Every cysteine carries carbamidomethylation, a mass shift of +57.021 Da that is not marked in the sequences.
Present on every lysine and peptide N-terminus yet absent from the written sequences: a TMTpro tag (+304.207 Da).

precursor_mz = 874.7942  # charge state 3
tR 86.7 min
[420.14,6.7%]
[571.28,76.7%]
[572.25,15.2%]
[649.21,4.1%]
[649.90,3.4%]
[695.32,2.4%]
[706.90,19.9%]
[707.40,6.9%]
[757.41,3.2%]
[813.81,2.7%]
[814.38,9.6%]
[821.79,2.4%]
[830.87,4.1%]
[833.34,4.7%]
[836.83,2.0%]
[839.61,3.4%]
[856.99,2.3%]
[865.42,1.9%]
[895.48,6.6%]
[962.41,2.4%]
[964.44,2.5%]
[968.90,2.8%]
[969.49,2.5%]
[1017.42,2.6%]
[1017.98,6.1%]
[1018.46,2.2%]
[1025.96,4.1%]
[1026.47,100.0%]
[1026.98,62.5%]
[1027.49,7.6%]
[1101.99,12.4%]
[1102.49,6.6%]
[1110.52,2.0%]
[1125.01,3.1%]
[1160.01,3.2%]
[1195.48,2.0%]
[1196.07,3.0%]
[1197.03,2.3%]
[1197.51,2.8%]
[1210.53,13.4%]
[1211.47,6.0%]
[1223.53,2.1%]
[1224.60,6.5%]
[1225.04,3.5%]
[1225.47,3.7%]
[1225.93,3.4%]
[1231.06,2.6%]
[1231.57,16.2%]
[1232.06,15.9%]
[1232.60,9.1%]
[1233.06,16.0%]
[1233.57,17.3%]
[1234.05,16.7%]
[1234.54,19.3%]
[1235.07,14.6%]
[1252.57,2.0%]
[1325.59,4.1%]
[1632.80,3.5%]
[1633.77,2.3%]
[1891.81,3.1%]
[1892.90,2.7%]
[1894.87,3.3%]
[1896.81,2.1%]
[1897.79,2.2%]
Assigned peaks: y5 at 571.28, y7 at 833.34, y8 at 962.41, y10 at 1210.53, y11 at 1325.59, y14++ at 964.44, y16++ at 1101.99, b1 at 420.14, b3 at 695.32, b5 at 865.42, b7++ at 706.90, b8++ at 757.41, b9++ at 830.87, b10++ at 895.48, b11++ at 968.90, b12++ at 1026.47, b15++ at 1160.01, b16++ at 1224.60, y5 13C at 572.25, y10 13C at 1211.47
Hits:
1) DFQGIKDTFEFDPVAER, firm, 99%
Chemical formula: C107[13C]14H182N24[15N]4O36
Mass error: -0.6 ppm
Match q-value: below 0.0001
Observed mass: 2621.361 Da

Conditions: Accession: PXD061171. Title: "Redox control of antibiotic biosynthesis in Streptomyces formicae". The material is from Streptomyces formicae. The study examines how the formicamycin biosynthetic gene cluster in Streptomyces formicae is regulated by its pathway-specific regulators, including the redox-sensitive MarR-family repressor ForJ. Whole-cell proteomics compared wild type with a forJ deletion mutant grown on solid medium, using TMT16plex multiplexing with high-pH reversed-phase fractionation. Experimental condition: material: whole-cell biomass; medium: SFM agar; time: 5 days growth. The protease used was trypsin. Spectra were acquired by CID fragmentation; the instrument was Orbitrap Eclipse. Fragment tolerance: 0.5 m/z.